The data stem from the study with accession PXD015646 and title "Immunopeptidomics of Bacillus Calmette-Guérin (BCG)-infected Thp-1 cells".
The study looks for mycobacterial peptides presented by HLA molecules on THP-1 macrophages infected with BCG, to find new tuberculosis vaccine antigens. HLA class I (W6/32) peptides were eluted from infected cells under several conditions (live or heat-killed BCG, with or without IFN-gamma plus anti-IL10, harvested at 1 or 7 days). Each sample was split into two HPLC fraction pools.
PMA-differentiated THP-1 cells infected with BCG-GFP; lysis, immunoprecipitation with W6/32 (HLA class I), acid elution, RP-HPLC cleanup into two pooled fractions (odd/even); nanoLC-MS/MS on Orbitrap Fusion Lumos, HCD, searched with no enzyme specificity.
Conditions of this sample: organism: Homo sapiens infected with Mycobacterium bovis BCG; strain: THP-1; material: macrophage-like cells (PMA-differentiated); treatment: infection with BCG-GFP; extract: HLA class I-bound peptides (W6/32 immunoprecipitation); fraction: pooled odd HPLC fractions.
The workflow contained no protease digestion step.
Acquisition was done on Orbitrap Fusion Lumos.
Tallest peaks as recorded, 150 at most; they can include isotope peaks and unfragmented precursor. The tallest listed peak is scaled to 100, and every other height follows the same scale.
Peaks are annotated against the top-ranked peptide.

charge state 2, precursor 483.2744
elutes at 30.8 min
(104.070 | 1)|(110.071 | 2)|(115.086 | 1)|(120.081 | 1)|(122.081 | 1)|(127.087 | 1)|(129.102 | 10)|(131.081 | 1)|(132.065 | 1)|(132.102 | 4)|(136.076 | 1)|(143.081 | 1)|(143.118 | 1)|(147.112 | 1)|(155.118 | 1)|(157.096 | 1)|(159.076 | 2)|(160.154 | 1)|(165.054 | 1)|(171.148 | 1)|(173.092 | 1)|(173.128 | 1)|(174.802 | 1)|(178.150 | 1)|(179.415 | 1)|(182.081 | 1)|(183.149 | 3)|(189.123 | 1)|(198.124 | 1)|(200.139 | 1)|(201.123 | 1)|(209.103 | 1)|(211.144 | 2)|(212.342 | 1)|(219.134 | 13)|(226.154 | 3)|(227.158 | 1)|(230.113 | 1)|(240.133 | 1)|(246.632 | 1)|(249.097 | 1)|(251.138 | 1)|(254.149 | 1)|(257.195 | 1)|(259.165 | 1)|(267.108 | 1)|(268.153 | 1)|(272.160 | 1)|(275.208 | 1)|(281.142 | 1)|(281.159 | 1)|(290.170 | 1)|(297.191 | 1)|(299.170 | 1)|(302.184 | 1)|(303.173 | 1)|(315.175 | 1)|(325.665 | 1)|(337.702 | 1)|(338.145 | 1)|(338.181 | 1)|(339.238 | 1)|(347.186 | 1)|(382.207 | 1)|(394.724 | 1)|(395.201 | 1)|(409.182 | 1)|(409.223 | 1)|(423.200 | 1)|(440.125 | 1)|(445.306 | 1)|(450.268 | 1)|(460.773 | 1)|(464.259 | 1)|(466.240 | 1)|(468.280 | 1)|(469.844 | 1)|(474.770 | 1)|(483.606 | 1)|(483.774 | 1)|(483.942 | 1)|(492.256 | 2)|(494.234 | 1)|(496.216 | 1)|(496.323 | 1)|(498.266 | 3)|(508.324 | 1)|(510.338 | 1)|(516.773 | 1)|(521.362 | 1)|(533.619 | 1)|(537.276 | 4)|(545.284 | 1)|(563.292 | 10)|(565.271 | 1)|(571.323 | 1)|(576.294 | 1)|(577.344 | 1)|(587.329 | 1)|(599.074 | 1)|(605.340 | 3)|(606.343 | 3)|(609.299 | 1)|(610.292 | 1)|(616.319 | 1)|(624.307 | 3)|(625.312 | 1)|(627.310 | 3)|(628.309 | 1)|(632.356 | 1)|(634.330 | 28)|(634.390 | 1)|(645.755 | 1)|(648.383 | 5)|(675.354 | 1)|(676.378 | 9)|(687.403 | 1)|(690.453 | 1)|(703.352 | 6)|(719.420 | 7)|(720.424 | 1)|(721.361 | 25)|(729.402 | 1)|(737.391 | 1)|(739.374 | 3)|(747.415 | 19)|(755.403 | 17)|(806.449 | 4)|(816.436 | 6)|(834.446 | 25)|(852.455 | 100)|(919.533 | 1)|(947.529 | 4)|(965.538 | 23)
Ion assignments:
852.46,y(8)
634.33,internal PKEHAA
834.45,b(8)
965.54,precursor
747.42,b(7)
755.40,y(7)
219.13,y(2)
563.29,internal PKEHA
676.38,b(6)
719.42,a(7)
816.44,b(8)-H2O
648.38,a(6)
806.45,a(8)
132.10,y(1)
183.15,a(2)
226.15,internal PK
605.34,b(5)
498.27,y(5)
627.31,y(6)
492.26,internal PKEH
211.14,b(2)
159.08,internal AS
110.07,imm(H)
466.24,internal KEHA
409.18,internal EHAA
729.40,b(7)-H2O
201.12,y(2)-H2O
577.34,a(5)
290.17,y(3)
115.09,internal AA-CO
609.30,y(6)-H2O
272.16,y(3)-H2O
267.11,internal EH
737.39,y(7)-H2O
338.15,internal EHA
230.11,internal AAS
339.24,b(3)
468.28,b(4)
209.10,internal HA
450.27,b(4)-H2O
587.33,b(5)-H2O
395.20,internal KEH
143.08,internal AA
303.17,b(5)(2+)
249.10,internal EH-H2O
720.42,a(7) 13C
131.08,internal AS-CO
628.31,y(6) 13C
227.16,internal PK 13C
Proposed peptides:
- LPKEHAASL [confident, 99%]
Theoretical neutral mass: 964.5342 Da
Error: +0.1 ppm
Explained intensity: 76%
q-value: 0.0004